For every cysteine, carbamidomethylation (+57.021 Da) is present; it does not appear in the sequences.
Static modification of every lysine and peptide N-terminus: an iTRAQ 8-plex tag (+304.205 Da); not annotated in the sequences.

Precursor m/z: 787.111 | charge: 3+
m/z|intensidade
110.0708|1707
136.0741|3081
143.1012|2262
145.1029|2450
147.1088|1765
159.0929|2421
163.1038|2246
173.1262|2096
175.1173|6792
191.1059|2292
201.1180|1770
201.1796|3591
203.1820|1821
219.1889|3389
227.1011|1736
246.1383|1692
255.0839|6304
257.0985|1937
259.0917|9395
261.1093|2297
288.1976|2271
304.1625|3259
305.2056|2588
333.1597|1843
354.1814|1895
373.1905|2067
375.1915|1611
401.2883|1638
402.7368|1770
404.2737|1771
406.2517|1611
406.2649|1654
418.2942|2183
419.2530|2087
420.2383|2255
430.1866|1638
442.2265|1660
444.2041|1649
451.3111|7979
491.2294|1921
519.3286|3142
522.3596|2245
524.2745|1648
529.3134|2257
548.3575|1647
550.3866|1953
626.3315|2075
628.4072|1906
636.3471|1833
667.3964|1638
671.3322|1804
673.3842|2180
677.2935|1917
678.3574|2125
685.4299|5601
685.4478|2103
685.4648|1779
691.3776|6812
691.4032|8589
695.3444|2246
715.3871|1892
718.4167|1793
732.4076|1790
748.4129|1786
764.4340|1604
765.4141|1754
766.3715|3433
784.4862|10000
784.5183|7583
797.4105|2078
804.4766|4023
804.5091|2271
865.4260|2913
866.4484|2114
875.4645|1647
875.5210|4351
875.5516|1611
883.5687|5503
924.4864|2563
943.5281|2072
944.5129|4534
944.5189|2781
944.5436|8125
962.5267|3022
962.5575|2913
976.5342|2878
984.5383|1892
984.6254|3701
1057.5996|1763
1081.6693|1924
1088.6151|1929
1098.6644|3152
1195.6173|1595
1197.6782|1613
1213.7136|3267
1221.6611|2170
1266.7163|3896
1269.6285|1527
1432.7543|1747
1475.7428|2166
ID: TIGDIASIADNTVVGNLLIR
How sure: strong, 90%
Mods: only the fixed ones; Explained intensity: 28%; Observed mass: 2358.311 Da; Residues whose order the peaks leave open: I2-D4, I8-A9, N16-L17
Peak identities: 175.1173 y1; 288.1976 y2; 401.2883 y3; 628.4072 y5; 685.4299 y6; 784.5183 y7; 883.5687 y8; 984.6254 y9; 1098.6644 y10; 1213.7136 y11; 406.2649 b1; 691.4032 b4; 804.4766 b5; 875.5210 b6; 962.5575 b7; 1266.7163 y12-18; 673.3842 b4-18; 944.5436 b7-18; 1057.5996 b8-18

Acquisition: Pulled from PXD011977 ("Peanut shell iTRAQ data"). Material from Arachis hypogaea was analysed. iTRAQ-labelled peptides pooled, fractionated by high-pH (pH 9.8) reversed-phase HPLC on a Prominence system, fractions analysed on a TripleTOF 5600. Recorded for this sample: run type: fraction series; material: shell; extract: high-pH reversed-phase peptide fraction; itraq channels: mixed treatment conditions. Proteins were digested with trypsin. Measurements were performed with TripleTOF 5600 as the instrument.